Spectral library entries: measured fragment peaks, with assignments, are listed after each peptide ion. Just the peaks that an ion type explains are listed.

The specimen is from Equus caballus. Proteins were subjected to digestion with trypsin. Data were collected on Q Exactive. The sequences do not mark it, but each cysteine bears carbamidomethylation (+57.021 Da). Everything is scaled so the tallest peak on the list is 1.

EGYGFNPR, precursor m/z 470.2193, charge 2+
moz=136.076 | I=1.000 | ann=immonium Y
moz=158.093 | I=0.068 | ann=y1-NH3
moz=159.077 | I=0.021 | ann=a2
moz=169.061 | I=0.095 | ann=b2-H2O
moz=175.119 | I=0.295 | ann=y1
moz=187.071 | I=0.032 | ann=b2
moz=193.097 | I=0.065 | ann=int. GY-CO
moz=205.098 | I=0.022 | ann=int. GF
moz=221.092 | I=0.025 | ann=int. GY
moz=255.145 | I=0.163 | ann=y2-NH3
moz=272.172 | I=0.224 | ann=y2
moz=332.124 | I=0.087 | ann=b3-H2O
moz=369.188 | I=0.057 | ann=y3-NH3
moz=386.215 | I=0.135 | ann=y3
moz=389.146 | I=0.044 | ann=b4-H2O
moz=533.284 | I=0.125 | ann=y4
moz=590.305 | I=0.433 | ann=y5
moz=753.368 | I=0.053 | ann=y6
moz=810.393 | I=0.034 | ann=y7
Assignment confidence: confident